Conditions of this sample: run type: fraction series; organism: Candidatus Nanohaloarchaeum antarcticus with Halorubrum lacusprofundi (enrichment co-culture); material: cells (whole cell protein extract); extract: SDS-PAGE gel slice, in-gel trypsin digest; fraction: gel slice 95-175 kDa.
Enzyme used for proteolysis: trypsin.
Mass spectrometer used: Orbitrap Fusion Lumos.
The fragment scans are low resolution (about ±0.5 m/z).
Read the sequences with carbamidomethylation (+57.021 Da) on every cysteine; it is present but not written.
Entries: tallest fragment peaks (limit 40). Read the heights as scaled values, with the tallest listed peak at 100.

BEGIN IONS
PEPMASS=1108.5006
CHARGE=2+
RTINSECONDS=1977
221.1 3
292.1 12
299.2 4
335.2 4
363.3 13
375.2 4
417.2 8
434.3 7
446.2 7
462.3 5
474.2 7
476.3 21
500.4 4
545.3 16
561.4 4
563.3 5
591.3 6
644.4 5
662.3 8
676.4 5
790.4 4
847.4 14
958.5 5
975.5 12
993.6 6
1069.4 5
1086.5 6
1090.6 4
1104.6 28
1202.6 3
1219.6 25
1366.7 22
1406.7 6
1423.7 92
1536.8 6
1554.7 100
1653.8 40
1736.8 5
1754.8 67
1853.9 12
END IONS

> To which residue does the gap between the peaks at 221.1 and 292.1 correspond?
The residue matching the gap of 71.0 is alanine (A), residue mass 71.0.

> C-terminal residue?
R = arginine.

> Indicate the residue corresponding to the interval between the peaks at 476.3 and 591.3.
The difference is 115.0, which corresponds to aspartate (D), residue mass 115.0.

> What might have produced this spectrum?
YGAAVTVMGFDEQGQADTAER
Certainty: confident

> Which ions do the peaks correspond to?
1554.7 y14; 1423.7 y13; 1754.8 y16; 1653.8 y15; 1104.6 y10; 1219.6 y11; 1366.7 y12; 476.3 y4; 545.3 b6-18; 847.4 y8; 363.3 b4; 975.5 y9; 1853.9 y17; 292.1 b3; 662.3 y6; 434.3 a5; 591.3 y5; 1406.7 y13-17; 1086.5 y10-18; 462.3 b5; 958.5 y9-17; 1736.8 y16-18; 563.3 b6; 335.2 a4; 375.2 y3; 790.4 y7; 221.1 b2; 1202.6 y11-17

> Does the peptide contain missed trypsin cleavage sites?
None were missed.

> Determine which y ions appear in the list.
y3, y4, y5, y6, y7, y8, y9, y10, y11, y12, y13, y14, y15, y16 and y17.

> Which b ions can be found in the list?
b2, b3, b4, b5 and b6.

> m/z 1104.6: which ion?
The peak at m/z 1104.6 is assigned to y10, which represents the last 10 residues (EQGQADTAER), charge 1+.